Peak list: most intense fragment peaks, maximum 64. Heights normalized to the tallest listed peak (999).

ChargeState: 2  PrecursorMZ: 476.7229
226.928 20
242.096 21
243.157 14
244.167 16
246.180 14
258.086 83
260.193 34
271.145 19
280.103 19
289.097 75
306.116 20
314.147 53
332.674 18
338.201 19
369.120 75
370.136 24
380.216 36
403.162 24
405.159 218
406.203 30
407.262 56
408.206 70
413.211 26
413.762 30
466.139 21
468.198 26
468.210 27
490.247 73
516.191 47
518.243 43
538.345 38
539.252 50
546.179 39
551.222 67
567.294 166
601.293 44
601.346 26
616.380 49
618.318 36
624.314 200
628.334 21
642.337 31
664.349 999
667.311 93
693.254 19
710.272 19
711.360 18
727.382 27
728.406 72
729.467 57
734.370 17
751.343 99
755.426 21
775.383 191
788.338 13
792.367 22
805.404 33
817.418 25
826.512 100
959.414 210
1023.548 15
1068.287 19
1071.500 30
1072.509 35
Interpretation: C[+57.0215]QPC[+57.0215]FLK - good
Elemental formula: C41H65N11O11S2 | Mass error: +0.6 ppm | Intensity explained: 47% | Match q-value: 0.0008 | Protein match: Transforming growth factor beta-1-induced transcript 1 protein (TGFB1I1, O43294) | Location: 452-458 | Organism: Homo sapiens | Precursor neutral mass: 951.431 Da | Peptide ends: one end was not made by the enzyme | Order not fixed by the main ion series: C1-Q2, L6-K7
Annotated peaks:
260.193: y_2
289.097: b_2
332.674: y_5^2
369.120: b_3-NH3
405.159: int. PC[+57.0215]F
407.262: y_3
468.210: precursor-NH3^2
518.243: int. PC[+57.0215]FL
546.179: b_4
567.294: y_4
664.349: y_5
693.254: b_5
775.383: y_6-NH3

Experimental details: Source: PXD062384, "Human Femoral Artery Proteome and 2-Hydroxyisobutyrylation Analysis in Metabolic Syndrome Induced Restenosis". The biological material was derived from Homo sapiens. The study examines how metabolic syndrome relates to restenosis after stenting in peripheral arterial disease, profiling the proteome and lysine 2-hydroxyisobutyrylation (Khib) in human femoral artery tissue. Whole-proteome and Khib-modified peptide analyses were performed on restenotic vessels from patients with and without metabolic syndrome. Digest: trypsin. The mass spectrometer was timsTOF Pro. Processing: isotope clusters collapsed and converted to charge 1; other peaks left as measured.